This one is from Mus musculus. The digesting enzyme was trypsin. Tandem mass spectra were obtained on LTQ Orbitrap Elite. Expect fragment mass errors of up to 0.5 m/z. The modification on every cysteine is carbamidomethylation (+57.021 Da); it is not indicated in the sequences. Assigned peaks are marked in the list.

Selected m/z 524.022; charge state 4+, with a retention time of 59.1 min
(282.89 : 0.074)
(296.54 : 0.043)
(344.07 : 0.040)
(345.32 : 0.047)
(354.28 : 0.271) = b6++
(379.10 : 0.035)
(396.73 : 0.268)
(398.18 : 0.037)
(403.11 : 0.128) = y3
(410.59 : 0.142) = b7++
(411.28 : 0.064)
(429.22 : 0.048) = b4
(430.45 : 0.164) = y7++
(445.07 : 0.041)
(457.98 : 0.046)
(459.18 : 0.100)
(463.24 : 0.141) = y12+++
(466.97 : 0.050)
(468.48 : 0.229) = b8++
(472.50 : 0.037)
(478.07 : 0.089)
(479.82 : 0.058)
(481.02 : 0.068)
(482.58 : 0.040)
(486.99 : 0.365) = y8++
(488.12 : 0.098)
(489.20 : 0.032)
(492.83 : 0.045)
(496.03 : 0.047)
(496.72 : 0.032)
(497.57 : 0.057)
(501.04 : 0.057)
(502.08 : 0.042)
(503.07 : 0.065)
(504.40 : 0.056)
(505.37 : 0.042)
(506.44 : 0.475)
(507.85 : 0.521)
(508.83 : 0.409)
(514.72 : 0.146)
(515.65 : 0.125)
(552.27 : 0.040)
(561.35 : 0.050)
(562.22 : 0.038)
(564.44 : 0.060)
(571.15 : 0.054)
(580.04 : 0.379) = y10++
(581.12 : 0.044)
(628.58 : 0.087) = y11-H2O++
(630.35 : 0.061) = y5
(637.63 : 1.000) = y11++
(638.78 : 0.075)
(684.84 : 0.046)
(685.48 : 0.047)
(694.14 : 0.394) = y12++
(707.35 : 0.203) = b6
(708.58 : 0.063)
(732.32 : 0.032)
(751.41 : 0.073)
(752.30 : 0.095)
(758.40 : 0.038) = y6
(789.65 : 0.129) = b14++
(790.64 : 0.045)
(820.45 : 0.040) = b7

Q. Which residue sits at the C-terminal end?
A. It is arginine (R).

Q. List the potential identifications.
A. SGRQYDIDDAITKNLIDR (secure)